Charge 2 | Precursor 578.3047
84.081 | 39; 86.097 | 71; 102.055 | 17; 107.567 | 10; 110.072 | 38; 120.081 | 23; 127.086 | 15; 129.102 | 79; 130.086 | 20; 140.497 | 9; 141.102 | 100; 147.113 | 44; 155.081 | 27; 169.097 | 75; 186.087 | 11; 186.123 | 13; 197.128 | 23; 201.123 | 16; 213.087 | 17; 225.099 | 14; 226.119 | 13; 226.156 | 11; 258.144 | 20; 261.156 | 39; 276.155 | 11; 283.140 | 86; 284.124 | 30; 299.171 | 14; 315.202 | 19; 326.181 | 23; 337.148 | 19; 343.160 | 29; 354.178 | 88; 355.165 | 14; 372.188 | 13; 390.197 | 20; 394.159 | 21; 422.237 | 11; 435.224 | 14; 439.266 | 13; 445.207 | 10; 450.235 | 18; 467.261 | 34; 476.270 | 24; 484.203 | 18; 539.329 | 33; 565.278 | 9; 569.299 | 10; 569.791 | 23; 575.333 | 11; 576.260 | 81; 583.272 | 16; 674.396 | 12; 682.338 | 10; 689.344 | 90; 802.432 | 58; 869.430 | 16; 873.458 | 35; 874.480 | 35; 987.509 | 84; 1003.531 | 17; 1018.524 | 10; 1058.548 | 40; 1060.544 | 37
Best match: PANALLGEENK
Assignment confidence: 0.99
PTMs: none | Molecular formula: C49H82N14O18 | Error: +1.5 ppm | Intensity explained: 65% | Specificity: one end was not made by the enzyme
Peaks accounted for:
84.081 | 39 imm(K-NH3); 86.097 | 71 imm(L/I); 102.055 | 17 imm(E); 107.567 | 10 none; 110.072 | 38 none; 120.081 | 23 none; 127.086 | 15 none; 129.102 | 79 y(1)-H2O+; 130.086 | 20 y(1)-NH3+; 140.497 | 9 none; 141.102 | 100 a(2)+; 147.113 | 44 y(1)+; 155.081 | 27 none; 169.097 | 75 b(2)+; 186.087 | 11 AN internal; 186.123 | 13 none; 197.128 | 23 none; 201.123 | 16 none; 213.087 | 17 none; 225.099 | 14 none; 226.119 | 13 none; 226.156 | 11 none; 258.144 | 20 none; 261.156 | 39 y(2)+; 276.155 | 11 none; 283.140 | 86 b(3)+; 284.124 | 30 none; 299.171 | 14 NAL internal; 315.202 | 19 none; 326.181 | 23 a(4)+; 337.148 | 19 b(4)-NH3+; 343.160 | 29 none; 354.178 | 88 b(4)+; 355.165 | 14 none; 372.188 | 13 y(3)-H2O+; 390.197 | 20 y(3)+; 394.159 | 21 none; 422.237 | 11 none; 435.224 | 14 none; 439.266 | 13 a(5)+; 445.207 | 10 none; 450.235 | 18 b(5)-NH3+; 467.261 | 34 b(5)+; 476.270 | 24 none; 484.203 | 18 none; 539.329 | 33 none; 565.278 | 9 none; 569.299 | 10 p-H2O++; 569.791 | 23 p-NH3++; 575.333 | 11 none; 576.260 | 81 y(5)+; 583.272 | 16 none; 674.396 | 12 none; 682.338 | 10 none; 689.344 | 90 y(6)+; 802.432 | 58 y(7)+; 869.430 | 16 none; 873.458 | 35 y(8)+; 874.480 | 35 none; 987.509 | 84 y(9)+; 1003.531 | 17 none; 1018.524 | 10 none; 1058.548 | 40 y(10)+; 1060.544 | 37 none

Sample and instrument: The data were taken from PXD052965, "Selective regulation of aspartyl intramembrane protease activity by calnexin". Species of origin: Mus musculus. The sample: material: testis; treatment: immunoprecipitation with anti-SPPL2c beads; extract: 0.5% DDM lysate, on-bead tryptic digest. The protease used was trypsin. Instrument: Q Exactive HF.